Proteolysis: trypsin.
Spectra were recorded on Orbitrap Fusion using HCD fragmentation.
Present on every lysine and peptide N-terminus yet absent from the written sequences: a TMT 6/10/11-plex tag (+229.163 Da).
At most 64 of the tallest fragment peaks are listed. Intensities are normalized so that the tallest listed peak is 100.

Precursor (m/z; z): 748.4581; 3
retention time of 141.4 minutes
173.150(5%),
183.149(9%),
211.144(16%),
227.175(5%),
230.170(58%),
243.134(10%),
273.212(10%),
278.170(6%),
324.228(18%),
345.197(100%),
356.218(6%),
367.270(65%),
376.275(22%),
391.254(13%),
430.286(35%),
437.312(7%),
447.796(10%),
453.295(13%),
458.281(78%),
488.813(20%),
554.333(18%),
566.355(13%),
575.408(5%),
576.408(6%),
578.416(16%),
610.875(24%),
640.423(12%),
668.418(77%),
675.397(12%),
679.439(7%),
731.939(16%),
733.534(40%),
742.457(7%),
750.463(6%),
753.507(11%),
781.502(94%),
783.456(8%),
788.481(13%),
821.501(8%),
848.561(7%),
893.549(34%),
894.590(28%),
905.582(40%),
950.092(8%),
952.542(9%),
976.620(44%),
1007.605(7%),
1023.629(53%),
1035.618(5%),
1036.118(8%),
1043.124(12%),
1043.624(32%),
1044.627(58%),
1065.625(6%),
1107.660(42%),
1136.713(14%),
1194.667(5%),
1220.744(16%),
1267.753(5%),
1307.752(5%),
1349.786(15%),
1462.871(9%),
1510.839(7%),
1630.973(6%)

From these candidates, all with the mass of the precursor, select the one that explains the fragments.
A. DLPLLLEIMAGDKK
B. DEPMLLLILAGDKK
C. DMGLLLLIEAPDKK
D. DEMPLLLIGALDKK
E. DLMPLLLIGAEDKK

Choice A (DLPLLLEIMAGDKK). Matched b and y ions by option: 28 for A, 12 for B, 7 for C, 7 for D and 9 for E.

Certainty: 99%
Fragment assignments:
183.149: internal-LP-CO
211.144: internal-LP
227.175: internal-LL
230.170: tag ion
243.134: internal-LE
324.228: internal-LPL
345.197: b1
356.218: internal-LLE
367.270: y2(2+)
376.275: y1
430.286: a2
437.312: internal-LPLL
453.295: y4(2+)
458.281: b2
488.813: y5(2+)
554.333: y6(2+)
566.355: internal-PLLLE
610.875: y7(2+)
640.423: a4
668.418: b4
675.397: y8(2+)
679.439: internal-PLLLEI
731.939: y9(2+)
733.534: y2
742.457: prec-H2O(3+)
753.507: a5
781.502: b5
788.481: y10(2+)
848.561: y3
893.549: y12(2+)
894.590: b6
905.582: y4
950.092: y13(2+)
976.620: y5
1023.629: b7
1107.660: y6
1136.713: b8
1220.744: y7
1267.753: b9
1349.786: y8
1462.871: y9
1510.839: b12